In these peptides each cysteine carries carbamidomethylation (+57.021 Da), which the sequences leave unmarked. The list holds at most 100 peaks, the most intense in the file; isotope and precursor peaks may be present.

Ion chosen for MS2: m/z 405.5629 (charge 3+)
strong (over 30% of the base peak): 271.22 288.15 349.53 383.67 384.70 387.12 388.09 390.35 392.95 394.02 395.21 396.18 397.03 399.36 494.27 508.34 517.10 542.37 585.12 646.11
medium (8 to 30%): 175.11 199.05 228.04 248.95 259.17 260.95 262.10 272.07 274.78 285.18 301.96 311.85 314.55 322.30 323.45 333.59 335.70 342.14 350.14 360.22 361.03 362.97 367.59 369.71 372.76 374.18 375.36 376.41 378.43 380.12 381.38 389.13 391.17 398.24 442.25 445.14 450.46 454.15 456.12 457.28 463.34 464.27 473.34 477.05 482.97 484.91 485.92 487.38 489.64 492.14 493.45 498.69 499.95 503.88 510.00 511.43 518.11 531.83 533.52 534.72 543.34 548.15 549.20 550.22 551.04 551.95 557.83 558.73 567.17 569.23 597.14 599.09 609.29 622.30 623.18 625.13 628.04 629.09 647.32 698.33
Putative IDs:
* VKDIIENDIR [almost certain]
Precursor error: +0.2 ppm | Cleavages seen: 6 of 9 | Neutral mass: 1213.667 Da
Assigned peaks:
- 175.11: y1
- 228.04: b2
- 285.18: b5++
- 288.15: y2
- 349.53: b6++
- 380.12: y6++
- 456.12: b4
- 464.27: b8++
- 494.27: y8++
- 517.10: y4
- 518.11: y4 M+1
- 569.23: b5
- 646.11: y5
- 698.33: b6

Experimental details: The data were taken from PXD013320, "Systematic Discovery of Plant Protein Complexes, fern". Sample organism: Ceratopteris richardii. Sample details: run type: fraction series; material: frond extract; extract: native extract, size exclusion chromatography. Digestion of the proteins employed trypsin. The experiment used Orbitrap Fusion as its mass spectrometer. The fragment scans are low resolution (about ±0.5 m/z).